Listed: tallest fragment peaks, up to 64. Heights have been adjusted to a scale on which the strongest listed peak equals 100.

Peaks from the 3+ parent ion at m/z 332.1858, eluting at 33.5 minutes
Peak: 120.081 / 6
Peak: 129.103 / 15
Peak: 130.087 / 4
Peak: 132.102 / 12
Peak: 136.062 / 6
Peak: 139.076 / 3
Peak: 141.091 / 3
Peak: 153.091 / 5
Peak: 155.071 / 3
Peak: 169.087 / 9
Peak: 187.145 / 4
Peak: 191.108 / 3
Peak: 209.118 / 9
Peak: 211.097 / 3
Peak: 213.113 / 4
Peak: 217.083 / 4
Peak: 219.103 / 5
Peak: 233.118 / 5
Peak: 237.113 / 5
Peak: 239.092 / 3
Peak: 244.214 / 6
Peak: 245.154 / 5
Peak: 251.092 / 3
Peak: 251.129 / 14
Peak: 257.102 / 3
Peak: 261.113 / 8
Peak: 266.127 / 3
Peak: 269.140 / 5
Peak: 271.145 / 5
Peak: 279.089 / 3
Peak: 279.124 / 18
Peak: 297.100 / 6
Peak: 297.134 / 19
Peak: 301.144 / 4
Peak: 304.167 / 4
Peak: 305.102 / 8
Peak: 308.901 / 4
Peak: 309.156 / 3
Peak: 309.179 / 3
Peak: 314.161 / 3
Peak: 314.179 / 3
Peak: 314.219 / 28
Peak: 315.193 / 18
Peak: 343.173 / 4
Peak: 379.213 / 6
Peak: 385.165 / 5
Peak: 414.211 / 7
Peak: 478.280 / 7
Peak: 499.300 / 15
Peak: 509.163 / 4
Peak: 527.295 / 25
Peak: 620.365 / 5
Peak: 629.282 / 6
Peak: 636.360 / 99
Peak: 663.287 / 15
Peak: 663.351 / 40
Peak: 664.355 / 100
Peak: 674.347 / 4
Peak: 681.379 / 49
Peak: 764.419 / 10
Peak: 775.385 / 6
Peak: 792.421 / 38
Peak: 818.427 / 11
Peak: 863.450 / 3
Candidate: GERAIHQAL [99%]
Chemical formula: C42H71N15O13
Explained intensity: 43%
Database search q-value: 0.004
Taxon: Homo sapiens
Neutral mass: 993.536 Da
Residues the ladder does not order: G1-R3
Fragment assignments:
b6: 664.355
a6: 636.360
b7: 792.421
b5: 527.295
a5: 499.300
y1: 132.102
a7: 764.419
b4: 414.211
b7-NH3: 775.385
int. IHQ: 379.213
b3: 343.173
b8: 863.450

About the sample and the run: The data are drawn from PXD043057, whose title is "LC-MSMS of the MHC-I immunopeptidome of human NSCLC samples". Sample: Homo sapiens. Experimental condition: material: lung tumor tissue; clinical group: non-small cell lung carcinoma; extract: MHC class I immunoprecipitation (W6/32), eluted peptides. Digestion protocol: none (no protease). Spectra from orbitrap.